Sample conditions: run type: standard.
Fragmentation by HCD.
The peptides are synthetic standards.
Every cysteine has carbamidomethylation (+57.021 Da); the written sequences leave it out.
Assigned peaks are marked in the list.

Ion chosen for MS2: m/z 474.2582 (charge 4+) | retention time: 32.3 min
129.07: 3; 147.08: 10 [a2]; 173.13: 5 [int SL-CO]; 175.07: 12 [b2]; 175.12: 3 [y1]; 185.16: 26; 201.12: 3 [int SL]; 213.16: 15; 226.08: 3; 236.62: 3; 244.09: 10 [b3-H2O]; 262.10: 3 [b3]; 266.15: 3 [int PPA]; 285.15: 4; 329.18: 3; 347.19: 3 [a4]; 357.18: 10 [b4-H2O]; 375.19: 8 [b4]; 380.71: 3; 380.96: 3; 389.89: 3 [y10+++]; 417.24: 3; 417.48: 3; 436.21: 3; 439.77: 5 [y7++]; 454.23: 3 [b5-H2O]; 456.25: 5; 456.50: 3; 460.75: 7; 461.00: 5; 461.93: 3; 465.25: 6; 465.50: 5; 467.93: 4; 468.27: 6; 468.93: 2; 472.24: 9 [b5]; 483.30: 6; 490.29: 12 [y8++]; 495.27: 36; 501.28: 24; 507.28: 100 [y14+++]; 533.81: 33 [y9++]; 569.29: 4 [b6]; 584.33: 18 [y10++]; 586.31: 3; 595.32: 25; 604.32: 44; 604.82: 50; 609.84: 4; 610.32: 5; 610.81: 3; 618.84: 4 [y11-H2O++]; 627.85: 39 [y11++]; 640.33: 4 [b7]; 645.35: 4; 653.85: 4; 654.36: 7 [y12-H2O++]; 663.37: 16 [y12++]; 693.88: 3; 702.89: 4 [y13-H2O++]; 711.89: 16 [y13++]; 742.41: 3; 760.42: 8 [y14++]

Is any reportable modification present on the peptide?
Modifications to report: none.

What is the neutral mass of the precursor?
(m/z − 1.00728) × 4 = 1893.004 Da.

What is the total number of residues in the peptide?
18 residues.

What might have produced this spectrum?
{"SSSLPPASTSTLRPSLHR": "99%"}

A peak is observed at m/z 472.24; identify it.
Ion b5 is the peak at m/z 472.24: the first 5 residues (SSSLP), charge 1+.